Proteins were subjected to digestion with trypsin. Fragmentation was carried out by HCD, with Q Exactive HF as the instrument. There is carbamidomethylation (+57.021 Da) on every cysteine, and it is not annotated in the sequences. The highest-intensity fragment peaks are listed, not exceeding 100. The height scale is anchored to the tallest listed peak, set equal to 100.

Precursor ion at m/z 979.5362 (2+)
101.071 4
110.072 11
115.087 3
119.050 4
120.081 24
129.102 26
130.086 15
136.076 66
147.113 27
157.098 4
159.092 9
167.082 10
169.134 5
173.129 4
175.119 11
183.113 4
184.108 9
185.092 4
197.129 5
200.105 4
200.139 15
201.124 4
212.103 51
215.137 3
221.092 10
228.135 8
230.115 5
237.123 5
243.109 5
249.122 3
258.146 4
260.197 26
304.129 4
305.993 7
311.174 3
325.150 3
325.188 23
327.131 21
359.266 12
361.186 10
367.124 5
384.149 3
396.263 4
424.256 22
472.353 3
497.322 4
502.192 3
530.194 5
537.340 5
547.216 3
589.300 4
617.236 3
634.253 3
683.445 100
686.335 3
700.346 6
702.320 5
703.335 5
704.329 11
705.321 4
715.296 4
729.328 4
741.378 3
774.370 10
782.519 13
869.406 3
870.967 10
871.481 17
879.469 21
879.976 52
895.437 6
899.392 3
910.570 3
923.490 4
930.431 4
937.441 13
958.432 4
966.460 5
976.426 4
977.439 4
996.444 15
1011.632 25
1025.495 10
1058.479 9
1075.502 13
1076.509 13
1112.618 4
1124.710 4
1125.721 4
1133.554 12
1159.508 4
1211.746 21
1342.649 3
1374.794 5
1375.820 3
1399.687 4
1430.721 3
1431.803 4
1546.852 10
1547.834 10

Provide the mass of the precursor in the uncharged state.
First m/z − 1.00728, then × 2: 1957.058 Da.

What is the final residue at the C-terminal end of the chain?
Lysine (K)

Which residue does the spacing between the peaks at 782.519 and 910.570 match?
The spacing of 128.051 matches glutamine (Q), whose residue mass is 128.059.

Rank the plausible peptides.
* LSPNN[Deamidated]GYSLTQVPNLVLK (confident)

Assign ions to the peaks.
imm(Q) 101.071, y1-H2O 129.102, y1-NH3 130.086, imm(Y) 136.076, y1 147.113, a2 173.129, b2-H2O 183.113, b2 201.124, y2 260.197, internal VPN 311.174, internal QVP 325.188, internal PNN[Deamidated] 327.131, y3 359.266, internal VPNL 424.256, y4 472.353, internal PNLVL 537.340, internal PNN[Deamidated]GY 547.216, y6 683.445, b7-H2O 729.328, y7 782.519, y16-NH3++ 870.967, y16++ 879.469, y8 910.570, b9-NH3 930.431, y9 1011.632, y10 1124.710, y10 M+1 1125.721, b11-NH3 1159.508, y11 1211.746, y12 1374.794, y13 1431.803, y14 1546.852

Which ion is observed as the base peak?
The identity of the m/z 683.445 peak is y6: the last 6 residues (PNLVLK), charge 1+.

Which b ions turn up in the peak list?
b2.

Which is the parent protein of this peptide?
Formate dehydrogenase-H (Selenocysteine) (fdhF, Q180G2), residues 373 to 390.

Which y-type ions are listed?
y1, y2, y3, y4, y6, y7, y8, y9, y10, y11, y12, y13, y14 and y16.